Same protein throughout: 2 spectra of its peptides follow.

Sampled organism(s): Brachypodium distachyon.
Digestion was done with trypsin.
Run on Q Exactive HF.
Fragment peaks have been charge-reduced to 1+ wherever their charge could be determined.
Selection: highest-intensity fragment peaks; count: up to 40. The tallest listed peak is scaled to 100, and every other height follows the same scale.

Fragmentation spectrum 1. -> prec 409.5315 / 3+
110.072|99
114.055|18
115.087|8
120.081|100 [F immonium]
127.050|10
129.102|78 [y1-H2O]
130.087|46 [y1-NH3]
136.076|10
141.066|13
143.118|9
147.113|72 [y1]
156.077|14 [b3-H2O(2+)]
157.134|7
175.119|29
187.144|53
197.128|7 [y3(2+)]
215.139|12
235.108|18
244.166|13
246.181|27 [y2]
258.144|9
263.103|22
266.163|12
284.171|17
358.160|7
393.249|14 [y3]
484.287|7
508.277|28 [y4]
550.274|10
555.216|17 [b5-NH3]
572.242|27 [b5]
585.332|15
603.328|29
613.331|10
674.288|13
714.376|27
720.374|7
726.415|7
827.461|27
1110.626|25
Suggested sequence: GDRQDFDFVK
Certainty: 99%
Other candidates: none found

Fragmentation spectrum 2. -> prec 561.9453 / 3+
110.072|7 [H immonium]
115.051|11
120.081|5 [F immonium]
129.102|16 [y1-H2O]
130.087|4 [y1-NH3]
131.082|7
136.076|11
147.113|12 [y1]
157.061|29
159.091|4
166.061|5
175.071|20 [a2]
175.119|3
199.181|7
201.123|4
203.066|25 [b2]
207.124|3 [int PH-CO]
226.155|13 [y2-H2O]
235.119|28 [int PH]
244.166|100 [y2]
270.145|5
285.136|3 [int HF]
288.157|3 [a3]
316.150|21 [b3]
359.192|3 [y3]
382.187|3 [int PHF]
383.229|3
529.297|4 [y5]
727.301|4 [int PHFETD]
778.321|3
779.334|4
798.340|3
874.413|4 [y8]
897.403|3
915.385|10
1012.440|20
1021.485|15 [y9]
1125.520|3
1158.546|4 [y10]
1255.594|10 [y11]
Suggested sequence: SDLLPHFETDAVDPK
Certainty: 99%
Other candidates: none found

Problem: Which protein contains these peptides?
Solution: NAD-dependent epimerase/dehydratase domain-containing protein (LOC100821428, I1IIN2).

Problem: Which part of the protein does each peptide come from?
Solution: GDRQDFDFVK (114-123), SDLLPHFETDAVDPK (170-184).

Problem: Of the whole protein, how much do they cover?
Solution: Together they cover 25 out of 378 residues (7%).